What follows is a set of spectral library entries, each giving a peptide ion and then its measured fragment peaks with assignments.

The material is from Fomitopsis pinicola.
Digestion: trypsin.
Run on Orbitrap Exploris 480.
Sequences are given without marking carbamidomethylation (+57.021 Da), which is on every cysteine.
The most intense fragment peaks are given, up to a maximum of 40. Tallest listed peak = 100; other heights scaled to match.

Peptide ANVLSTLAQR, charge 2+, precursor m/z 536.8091
120.081 [41]; 129.102 [21]; 130.086 [10]; 133.060 [11]; 136.076 [24]; 138.055 [12]; 149.046 [17]; 167.055 [16];
167.093 [13]; 169.061 [14] "b2-NH3+"; 175.119 [28] "y1+"; 186.087 [100] "b2+"; 187.146 [9] "TL-CO internal"; 195.088 [15]; 201.124 [30] "LS internal"; 215.140 [15] "TL internal";
226.541 [76]; 226.572 [21]; 229.119 [10]; 240.136 [11]; 243.133 [12]; 257.163 [9] "a3+"; 281.050 [10]; 285.158 [28] "b3+";
290.152 [15]; 299.061 [49]; 300.060 [12]; 359.022 [10]; 374.211 [9] "y3+"; 415.037 [16]; 448.257 [10]; 487.299 [15] "y4+";
546.290 [16]; 588.346 [22] "y5+"; 667.378 [10]; 675.376 [75] "y6+"; 788.457 [67] "y7+"; 828.432 [12]; 887.530 [11] "y8+"; 888.528 [12] "y8+ iso1"
Conf.: 99%